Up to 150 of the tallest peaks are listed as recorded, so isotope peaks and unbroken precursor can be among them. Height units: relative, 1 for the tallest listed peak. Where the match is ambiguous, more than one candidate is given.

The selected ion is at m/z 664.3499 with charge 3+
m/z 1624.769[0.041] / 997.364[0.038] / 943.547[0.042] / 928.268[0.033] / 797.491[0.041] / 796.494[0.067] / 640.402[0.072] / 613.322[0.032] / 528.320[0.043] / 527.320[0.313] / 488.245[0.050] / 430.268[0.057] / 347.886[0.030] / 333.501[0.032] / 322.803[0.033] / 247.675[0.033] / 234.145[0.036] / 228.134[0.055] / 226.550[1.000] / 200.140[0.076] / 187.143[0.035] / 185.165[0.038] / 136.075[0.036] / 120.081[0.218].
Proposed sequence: NIIM[Oxidation]LTC[Carbamidomethyl]DAFGVLPPVSK [probable, 90%]
Mods: oxidation on M4 and carbamidomethylation on C7
Calculated monoisotopic mass: 1990.0268 Da
Mass error: +0.6 ppm
Explained intensity: 44%
Cleavages seen: 8 of 17
Observed mass: 1990.028 Da
Order not shown by the fragments: N1-I2, I3-M4, L5-A9, G11-V12, P15-V16, S17-K18
Peaks accounted for:
  120.08 immonium F
  200.14 a2
  228.13 b2
  234.15 y2
  430.27 y4
  488.25 b4
  527.32 y5
  528.32 y5 iso1
  640.40 y6
  796.49 y8
  797.49 y8 iso1
  943.55 y9

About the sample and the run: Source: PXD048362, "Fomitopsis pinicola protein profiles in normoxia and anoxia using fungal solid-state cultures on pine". Biological source: Fomitopsis pinicola. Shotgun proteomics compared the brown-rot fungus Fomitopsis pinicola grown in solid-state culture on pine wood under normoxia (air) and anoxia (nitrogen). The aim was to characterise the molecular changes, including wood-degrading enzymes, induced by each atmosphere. Digestion protease: trypsin. Instrument | Orbitrap Exploris 480.